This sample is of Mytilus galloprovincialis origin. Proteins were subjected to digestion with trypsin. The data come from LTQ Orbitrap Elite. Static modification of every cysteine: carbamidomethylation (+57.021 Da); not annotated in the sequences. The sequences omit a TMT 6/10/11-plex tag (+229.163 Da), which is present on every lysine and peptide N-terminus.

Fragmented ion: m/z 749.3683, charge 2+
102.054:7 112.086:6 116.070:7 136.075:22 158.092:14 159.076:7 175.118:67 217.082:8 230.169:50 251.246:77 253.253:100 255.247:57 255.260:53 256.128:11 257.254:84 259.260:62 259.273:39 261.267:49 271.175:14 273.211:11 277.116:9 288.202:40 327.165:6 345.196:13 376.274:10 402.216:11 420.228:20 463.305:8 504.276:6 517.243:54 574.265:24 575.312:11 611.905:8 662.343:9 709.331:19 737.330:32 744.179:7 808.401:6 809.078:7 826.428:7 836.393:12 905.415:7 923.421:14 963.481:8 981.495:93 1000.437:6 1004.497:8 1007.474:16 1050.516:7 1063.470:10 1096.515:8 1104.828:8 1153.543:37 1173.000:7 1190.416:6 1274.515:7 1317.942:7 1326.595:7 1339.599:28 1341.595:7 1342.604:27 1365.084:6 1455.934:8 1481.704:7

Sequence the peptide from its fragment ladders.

Precursor (2+) at m/z 749.3683: neutral mass 1496.722 Da.

The y ladder begins at 19.018 (water plus a proton) and is read from the C-terminus:
y1 175.118: +156.100 = R
y2 288.202: +113.084 = L/I
y4 504.276: +216.074 = possibly D + T, or E + S (order not shown)
y5 575.312: +71.036 = A
y6 662.343: +87.031 = S
y ion 981.495: +319.152 = possibly R + Y (order not shown)
y ion 1096.515: +115.020 = a gap consistent with D
y ion 1153.543: +57.028 = G
From the last y ion to the intact peptide (MH+): 344.19 = D with the terminal +229.16

b ladder as read from the N-terminus, with a proton (1.007) as the base:
b1 345.196: +344.189 = D with the terminal +229.16
b2 402.216: +57.020 = G
b3 517.243: +115.027 = a gap consistent with D
b4 574.265: +57.022 = G
b5 737.330: +163.065 = Y
b6 836.393: +99.063 = V
b7 923.421: +87.028 = S

The steps fix DG<gap 115.027>GYVSA<gap 216.074>LR, where a mass stands for residues that they leave open. Each L may be isoleucine.

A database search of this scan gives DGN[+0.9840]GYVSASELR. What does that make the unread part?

The gap of 115.027 is N[+0.9840], calculated 115.027.
The gap of 216.074 is SE, calculated 216.075.
Total: 1496.731 Da calculated, 1496.722 Da from the precursor.

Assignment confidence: very high
Ions assigned: 102.054 imm. E, 112.086 imm. R-NH3, 136.075 imm. Y, 158.092 y1-NH3, 175.118 y1, 230.169 cleaved tag, 271.175 y2-NH3, 288.202 y2, 345.196 b1, 402.216 b2, 504.276 y4, 517.243 b3, 574.265 b4, 575.312 y5, 662.343 y6, 709.331 a5, 737.330 b5, 808.401 a6, 836.393 b6, 905.415 b7-H2O, 923.421 b7, 963.481 y9-H2O, 981.495 y9, 1096.515 y10, 1153.543 y11